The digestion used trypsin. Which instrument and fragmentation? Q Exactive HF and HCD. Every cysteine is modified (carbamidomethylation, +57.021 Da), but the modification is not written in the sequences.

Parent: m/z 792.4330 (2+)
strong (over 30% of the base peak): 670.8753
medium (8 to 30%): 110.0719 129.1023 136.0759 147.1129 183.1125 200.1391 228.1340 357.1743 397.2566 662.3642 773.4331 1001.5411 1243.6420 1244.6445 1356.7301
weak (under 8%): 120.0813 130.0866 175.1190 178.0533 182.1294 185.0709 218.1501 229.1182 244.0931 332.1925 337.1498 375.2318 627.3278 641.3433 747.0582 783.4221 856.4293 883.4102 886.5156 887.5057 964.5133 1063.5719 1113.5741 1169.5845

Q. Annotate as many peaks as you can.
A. y1 (147.1129); y3 (397.2566); y6 (773.4331); y7 (886.5156); y8 (1001.5411); y10 (1243.6420); y11 (1356.7301); b2 (228.1340); y1-18 (129.1023); y1-17 (130.0866); a2 (200.1391); p-18^2 (783.4221); internal QDL (357.1743); imm(H) (110.0719); imm(F) (120.0813); y10 iso1 (1244.6445)

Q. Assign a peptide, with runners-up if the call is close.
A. QVLNQDLTFQHIK
Confidence in the match: firm, 99%

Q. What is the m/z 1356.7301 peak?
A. It is y11 at m/z 1356.7301: the last 11 residues (LNQDLTFQHIK), charge 1+.